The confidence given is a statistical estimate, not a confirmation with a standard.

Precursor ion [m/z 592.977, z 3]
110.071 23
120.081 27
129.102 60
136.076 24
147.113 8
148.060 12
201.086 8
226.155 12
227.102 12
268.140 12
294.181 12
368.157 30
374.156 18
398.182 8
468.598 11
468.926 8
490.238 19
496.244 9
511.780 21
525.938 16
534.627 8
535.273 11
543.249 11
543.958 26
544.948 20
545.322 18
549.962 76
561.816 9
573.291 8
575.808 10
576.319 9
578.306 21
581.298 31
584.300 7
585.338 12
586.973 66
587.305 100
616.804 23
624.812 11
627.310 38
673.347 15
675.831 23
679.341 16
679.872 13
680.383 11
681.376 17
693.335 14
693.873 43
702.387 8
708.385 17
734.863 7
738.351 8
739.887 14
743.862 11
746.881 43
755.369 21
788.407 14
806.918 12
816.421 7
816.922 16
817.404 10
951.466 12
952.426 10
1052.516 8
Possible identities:
1. QRFLYTGRQPRPEE (confidence 0.99)
Mods: none
Explained intensity: 47%
From protein: Glyoxylate reductase/hydroxypyruvate reductase (GRHPR, Q9UBQ7)
Fragment ions: 120.081 is immonium F, 136.076 is immonium Y, 148.060 is y1, 227.102 is int. PE, 268.140 is b2-NH3, 374.156 is y3, 511.780 is b8 2+, 535.273 is y9 2+, 545.322 is b4, 575.808 is b9 2+, 586.973 is precursor-H2O 3+, 587.305 is precursor-NH3 3+, 616.804 is y10 2+, 627.310 is y5, 673.347 is y11 2+, 693.873 is b11-NH3 2+, 702.387 is b11 2+, 708.385 is b5, 746.881 is y12 2+, 755.369 is y6, 806.918 is b13-NH3 2+, 816.421 is y13-NH3 2+, 951.466 is y8-NH3, 1052.516 is y9-NH3

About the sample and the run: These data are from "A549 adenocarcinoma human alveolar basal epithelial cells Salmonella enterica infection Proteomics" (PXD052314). The study's record names Escherichia coli and Homo sapiens. Conditions of this sample: strain: A549; material: cells. These peptides were analyzed without prior protease digestion. Acquisition: HCD on Orbitrap Exploris 480.